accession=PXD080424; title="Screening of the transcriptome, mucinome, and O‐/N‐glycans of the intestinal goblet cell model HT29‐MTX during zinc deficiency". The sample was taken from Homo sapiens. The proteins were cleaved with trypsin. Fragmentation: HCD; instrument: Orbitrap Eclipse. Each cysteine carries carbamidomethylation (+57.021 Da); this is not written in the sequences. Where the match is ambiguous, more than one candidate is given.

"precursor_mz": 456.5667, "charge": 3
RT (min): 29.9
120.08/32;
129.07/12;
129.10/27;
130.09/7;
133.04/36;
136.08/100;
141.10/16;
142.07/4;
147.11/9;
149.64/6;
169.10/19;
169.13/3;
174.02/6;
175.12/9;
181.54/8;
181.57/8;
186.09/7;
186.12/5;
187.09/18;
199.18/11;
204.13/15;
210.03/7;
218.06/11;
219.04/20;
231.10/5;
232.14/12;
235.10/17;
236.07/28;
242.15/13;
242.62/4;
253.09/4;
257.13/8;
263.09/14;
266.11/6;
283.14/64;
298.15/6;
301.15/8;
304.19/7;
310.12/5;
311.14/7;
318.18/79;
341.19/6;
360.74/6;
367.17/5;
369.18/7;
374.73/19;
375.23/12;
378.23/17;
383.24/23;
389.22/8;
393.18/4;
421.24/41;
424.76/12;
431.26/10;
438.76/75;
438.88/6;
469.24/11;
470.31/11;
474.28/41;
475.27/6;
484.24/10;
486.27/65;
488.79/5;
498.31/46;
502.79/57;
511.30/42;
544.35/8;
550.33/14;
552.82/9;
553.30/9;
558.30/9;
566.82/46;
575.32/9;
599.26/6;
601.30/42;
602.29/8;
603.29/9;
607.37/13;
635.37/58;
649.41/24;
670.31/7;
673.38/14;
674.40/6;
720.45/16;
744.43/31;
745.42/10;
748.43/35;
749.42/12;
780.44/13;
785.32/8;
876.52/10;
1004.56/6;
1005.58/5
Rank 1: REIVHIQAGQCG
How sure: 50%
Competing matches: REIVHLQAGQCG, 50%
These differ only by I and L, which have the same mass.
Annotated peaks for the leading candidate: [(133.04, "imm(C(cam))"), (218.06, "y2-18"), (236.07, "y2"), (257.13, "internal QAG"), (318.18, "b5^2+"), (374.73, "b6^2+"), (438.76, "b7^2+"), (470.31, "a4"), (474.28, "b8^2+"), (498.31, "b4"), (502.79, "b9^2+"), (558.30, "b10-17^2+"), (566.82, "b10^2+"), (635.37, "b5"), (876.52, "b7"), (1004.56, "b9")]